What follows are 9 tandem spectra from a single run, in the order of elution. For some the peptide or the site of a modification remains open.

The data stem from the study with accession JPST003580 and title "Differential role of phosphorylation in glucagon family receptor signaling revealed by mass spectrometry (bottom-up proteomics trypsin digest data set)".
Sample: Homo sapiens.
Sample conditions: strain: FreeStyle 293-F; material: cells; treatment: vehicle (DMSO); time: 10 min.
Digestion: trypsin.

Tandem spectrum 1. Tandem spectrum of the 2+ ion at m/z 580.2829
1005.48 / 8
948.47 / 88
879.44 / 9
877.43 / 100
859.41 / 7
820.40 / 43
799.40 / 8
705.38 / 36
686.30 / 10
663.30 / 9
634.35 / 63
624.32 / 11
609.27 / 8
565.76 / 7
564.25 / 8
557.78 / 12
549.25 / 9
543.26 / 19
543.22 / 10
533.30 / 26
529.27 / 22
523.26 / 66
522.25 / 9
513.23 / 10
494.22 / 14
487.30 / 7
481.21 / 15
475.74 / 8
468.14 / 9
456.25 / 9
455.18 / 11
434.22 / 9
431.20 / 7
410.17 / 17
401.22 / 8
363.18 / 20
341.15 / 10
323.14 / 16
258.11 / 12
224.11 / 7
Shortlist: unassigned

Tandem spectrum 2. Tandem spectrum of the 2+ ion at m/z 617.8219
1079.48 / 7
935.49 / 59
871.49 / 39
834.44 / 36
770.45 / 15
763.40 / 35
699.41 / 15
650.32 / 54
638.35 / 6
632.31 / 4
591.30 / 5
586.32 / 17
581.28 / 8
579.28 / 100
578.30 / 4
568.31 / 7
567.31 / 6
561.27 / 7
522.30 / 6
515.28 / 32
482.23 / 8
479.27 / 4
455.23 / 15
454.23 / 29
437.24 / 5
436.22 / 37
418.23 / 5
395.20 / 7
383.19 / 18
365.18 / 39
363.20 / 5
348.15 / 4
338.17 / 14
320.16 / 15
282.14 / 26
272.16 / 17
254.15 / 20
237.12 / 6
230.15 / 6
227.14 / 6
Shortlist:
1) (+57.02)-EITALAPSTM(+15.99)K | 50%
2) E(+57.02)ITALAPSTM(+15.99)K | 15%
These differ only in where the modification sits.
Peak assignments, taking the likeliest candidate: 230.15 (y2-CH4SO) | 272.16 (a2) | 282.14 (b2-H2O) | 383.19 (b3-H2O) | 395.20 (y3) | 418.23 (y4-CH4SO) | 454.23 (b4-H2O) | 482.23 (y4) | 515.28 (y5-CH4SO) | 561.27 (y5-H2O) | 567.31 (b5-H2O) | 579.28 (y5) | 586.32 (y6-CH4SO) | 632.31 (y6-H2O) | 638.35 (b6-H2O) | 650.32 (y6) | 699.41 (y7-CH4SO) | 763.40 (y7) | 770.45 (y8-CH4SO) | 834.44 (y8) | 871.49 (y9-CH4SO) | 935.49 (y9)

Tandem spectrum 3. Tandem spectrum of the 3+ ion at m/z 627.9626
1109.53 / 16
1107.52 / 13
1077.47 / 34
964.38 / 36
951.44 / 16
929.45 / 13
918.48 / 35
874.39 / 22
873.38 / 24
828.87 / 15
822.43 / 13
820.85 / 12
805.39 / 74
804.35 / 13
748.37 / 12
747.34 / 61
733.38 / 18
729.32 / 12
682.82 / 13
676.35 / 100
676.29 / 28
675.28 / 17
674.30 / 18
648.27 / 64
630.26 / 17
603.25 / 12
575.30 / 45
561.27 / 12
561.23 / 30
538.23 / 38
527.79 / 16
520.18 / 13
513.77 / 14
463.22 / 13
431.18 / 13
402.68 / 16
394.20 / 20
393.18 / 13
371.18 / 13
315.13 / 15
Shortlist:
1) (+57.02)-KMEDSVGC(+57.02)LETAEEVK | 65%
Peak assignments: 394.20 (y7-H2O^2+) | 402.68 (b7^2+) | 431.18 (int EDSV) | 561.23 (b4) | 575.30 (y5) | 630.26 (b5-H2O) | 648.27 (b5) | 676.35 (y6) | 729.32 (b6-H2O) | 747.34 (b6) | 804.35 (b7) | 805.39 (y7) | 918.48 (y8) | 964.38 (b8) | 1077.47 (b9)

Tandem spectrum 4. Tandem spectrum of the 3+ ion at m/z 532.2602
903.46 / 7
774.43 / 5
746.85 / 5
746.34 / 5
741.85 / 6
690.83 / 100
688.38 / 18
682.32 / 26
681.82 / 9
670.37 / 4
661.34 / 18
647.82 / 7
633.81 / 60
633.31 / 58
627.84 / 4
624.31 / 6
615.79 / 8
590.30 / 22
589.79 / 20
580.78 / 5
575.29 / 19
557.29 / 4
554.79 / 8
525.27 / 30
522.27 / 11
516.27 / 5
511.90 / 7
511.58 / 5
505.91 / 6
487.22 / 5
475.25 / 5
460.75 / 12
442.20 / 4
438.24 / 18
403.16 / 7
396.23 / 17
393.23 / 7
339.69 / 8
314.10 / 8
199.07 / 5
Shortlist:
1) (+57.02)-DKADFC(+57.02)IIHYAGK | 30%
2) D(+57.02)KADFC(+57.02)IIHYAGK | 5%
These differ only in where the modification sits.
Peak assignments, taking the likeliest candidate: 438.24 (y4) | 554.79 (y9^2+) | 575.29 (y5) | 647.82 (y11^2+) | 688.38 (y6)

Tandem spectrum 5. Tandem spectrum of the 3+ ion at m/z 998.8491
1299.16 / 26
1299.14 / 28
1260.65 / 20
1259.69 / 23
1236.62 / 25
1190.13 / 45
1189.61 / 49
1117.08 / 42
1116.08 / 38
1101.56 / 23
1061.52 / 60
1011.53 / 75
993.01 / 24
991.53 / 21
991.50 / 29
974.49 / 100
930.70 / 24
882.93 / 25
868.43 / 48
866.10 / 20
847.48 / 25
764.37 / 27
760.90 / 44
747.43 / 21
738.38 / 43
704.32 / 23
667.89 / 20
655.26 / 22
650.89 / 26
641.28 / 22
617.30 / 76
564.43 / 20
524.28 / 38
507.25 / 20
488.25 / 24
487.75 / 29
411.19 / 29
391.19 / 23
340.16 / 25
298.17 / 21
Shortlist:
1) (+57.02)-AGGPAIPSHLLSTPYPFGLSPSSVVQDSR | 35%
Peak assignments: 298.17 (int IPS) | 340.16 (b4) | 411.19 (b5) | 487.75 (y9^2+) | 524.28 (b6) | 738.38 (y14^2+) | 868.43 (y16^2+) | 974.49 (y9) | 1061.52 (y10) | 1259.69 (b13)

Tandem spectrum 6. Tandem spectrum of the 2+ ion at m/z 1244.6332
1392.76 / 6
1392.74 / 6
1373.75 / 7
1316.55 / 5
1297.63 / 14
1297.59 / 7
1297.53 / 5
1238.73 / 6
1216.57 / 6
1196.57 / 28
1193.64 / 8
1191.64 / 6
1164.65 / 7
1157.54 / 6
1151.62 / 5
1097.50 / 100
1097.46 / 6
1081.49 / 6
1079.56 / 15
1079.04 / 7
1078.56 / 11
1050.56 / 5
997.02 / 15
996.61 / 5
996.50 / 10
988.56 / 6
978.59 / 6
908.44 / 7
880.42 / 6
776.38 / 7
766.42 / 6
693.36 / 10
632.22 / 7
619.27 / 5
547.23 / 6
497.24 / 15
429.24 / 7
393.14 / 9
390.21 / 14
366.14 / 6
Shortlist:
1) YLGYPVTNAVITVPAYFNDSQR | 90%
Bond coverage: 9 of 21
Taxon: Homo sapiens
Order not shown by the fragments: Y1-Y4, P5-V6, T7-N8, A9-V10, P14-F17, N18-D19, S20-R22
Peak assignments: 390.21 (y3) | 497.24 (b4) | 619.27 (y5) | 693.36 (b6) | 908.44 (b8) | 996.50 (y18^2+) | 1050.56 (a10) | 1078.56 (b10) | 1079.56 (b10 isotope) | 1097.50 (y9) | 1191.64 (b11) | 1196.57 (y10) | 1297.63 (y11) | 1373.75 (b13-H2O)

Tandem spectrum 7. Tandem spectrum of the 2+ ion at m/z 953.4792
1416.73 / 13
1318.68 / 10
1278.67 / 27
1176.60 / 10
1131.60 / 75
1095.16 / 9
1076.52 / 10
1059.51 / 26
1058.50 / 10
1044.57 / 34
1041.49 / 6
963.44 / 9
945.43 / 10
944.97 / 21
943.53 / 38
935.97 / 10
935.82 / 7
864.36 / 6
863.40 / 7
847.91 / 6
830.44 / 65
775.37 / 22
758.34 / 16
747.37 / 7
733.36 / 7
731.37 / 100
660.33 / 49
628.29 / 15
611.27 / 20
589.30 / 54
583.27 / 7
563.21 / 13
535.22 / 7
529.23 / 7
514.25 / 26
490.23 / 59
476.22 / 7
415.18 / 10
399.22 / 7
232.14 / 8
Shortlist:
1) VLADDNFSTIVAAVEEGR | 99%
Bond coverage: 12 of 17
Order not shown by the fragments: V1-D4, G17-R18
Peak assignments: 232.14 (y2) | 399.22 (b4) | 415.18 (int LADD) | 490.23 (y4) | 514.25 (b5) | 589.30 (y5) | 611.27 (b6-NH3) | 628.29 (b6) | 660.33 (y6) | 731.37 (y7) | 747.37 (a7) | 758.34 (b7-NH3) | 775.37 (b7) | 830.44 (y8) | 943.53 (y9) | 944.97 (precursor-NH3^2+) | 945.43 (b9-H2O) | 963.44 (b9) | 1044.57 (y10) | 1058.50 (b10-H2O) | 1059.51 (b10-NH3) | 1076.52 (b10) | 1131.60 (y11) | 1278.67 (y12) | 1416.73 (b14)

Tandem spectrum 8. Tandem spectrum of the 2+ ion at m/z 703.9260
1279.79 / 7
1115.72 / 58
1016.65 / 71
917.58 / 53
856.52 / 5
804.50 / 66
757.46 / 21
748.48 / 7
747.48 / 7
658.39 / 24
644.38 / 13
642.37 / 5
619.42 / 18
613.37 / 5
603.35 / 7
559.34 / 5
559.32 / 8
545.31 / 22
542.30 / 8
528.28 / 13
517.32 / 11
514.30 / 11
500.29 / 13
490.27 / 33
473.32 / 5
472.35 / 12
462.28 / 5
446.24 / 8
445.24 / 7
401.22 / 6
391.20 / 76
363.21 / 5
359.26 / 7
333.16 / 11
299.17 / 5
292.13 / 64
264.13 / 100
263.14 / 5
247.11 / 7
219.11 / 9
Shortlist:
1) (+57.02)-AYVVLGQFLVLK | 70%
Peak assignments: 263.14 (int YV) | 264.13 (a2) | 292.13 (b2) | 299.17 (int LGQ) | 333.16 (int GQF) | 359.26 (y3) | 391.20 (b3) | 446.24 (int LGQF) | 472.35 (y4) | 473.32 (int FLVL) | 490.27 (b4) | 603.35 (b5) | 619.42 (y5) | 747.48 (y6) | 804.50 (y7) | 917.58 (y8) | 1016.65 (y9) | 1115.72 (y10)

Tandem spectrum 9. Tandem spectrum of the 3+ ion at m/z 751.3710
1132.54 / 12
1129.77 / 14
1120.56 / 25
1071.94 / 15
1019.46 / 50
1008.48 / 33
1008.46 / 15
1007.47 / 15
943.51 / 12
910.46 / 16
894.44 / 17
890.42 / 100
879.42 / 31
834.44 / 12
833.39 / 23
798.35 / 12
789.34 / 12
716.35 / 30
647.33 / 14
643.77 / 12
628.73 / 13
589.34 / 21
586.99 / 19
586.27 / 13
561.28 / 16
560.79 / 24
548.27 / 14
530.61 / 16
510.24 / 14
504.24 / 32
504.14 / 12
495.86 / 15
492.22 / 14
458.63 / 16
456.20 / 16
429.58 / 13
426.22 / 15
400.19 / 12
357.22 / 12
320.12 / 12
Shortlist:
1) (+57.02)-NFHIFYQLLEGGEEETLR | 35%
2) NFH(+57.02)IFYQLLEGGEEETLR | 30%
These differ only in where the modification sits.
Peak assignments, taking the likeliest candidate: 456.20 (b3) | 504.24 (b7^2+) | 510.24 (y9^2+) | 560.79 (b8^2+) | 561.28 (int HIFY) | 647.33 (y5) | 716.35 (b5) | 833.39 (y7) | 879.42 (b6) | 890.42 (y8) | 1007.47 (b7) | 1019.46 (y9) | 1120.56 (b8) | 1132.54 (y10)